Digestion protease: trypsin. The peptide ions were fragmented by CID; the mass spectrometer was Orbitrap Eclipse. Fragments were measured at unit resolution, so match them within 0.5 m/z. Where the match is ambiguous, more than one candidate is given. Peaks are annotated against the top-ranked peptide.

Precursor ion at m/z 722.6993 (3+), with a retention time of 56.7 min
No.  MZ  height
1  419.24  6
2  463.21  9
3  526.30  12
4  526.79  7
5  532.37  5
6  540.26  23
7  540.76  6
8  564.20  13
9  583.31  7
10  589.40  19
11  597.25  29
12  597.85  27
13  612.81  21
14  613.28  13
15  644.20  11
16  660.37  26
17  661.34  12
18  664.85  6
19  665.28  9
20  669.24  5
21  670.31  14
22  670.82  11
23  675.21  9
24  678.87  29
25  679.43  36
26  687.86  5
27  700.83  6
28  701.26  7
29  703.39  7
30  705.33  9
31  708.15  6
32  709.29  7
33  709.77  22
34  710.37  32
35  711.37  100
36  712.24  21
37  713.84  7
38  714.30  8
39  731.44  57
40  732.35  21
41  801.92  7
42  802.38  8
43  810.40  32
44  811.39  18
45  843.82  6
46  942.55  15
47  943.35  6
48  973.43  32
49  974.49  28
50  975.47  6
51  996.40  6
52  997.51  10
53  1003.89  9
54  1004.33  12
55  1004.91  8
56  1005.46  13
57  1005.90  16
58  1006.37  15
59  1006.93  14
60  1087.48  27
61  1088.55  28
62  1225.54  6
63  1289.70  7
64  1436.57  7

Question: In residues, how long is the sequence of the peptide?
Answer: Its length is 16 residues.

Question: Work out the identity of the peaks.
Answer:
y3 +QC[Carbamidomethyl]R 463.21
y4 +T 564.20
y5 +F 711.37
y6 +V 810.40
y7 +Y 973.43
y8 +N 1087.48
y9^2 +H 612.81
y15^3 583.31
b1 +[TMTpro]-N 419.24
b2 +I 532.37
b3 +G 589.40
b4 +A 660.37
b5 +A 731.44
b7 +PN 942.55
b8^2 +H 540.26
b9^2 +N 597.25
b10^2 +Y 678.87
b12^2 +VF 802.38
b15^2 +TQC[Carbamidomethyl] 996.40
y11-H2O^2 709.29
b4 M+1 661.34
y5 M+1 712.24
b5 M+1 732.35
y6 M+1 811.39
b7 M+1 943.35

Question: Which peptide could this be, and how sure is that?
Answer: [TMTpro]-NIGAAPNHNYVFTQC[Carbamidomethyl]R - 99%

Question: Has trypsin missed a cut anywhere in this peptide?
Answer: The peptide contains none.

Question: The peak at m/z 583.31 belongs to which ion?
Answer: Peak m/z 583.31 -> y15^3: the last 15 residues (IGAAPNHNYVFTQCR), charge 3+.

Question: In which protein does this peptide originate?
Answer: Dolichol-phosphate mannosyltransferase in lipid-linked oligosaccharide synthesis cluster (KY5_0150c, A0A291Q0Y8), residues 70 to 85.

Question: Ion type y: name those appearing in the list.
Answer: y3, y4, y5, y6, y7, y8, y9 and y15.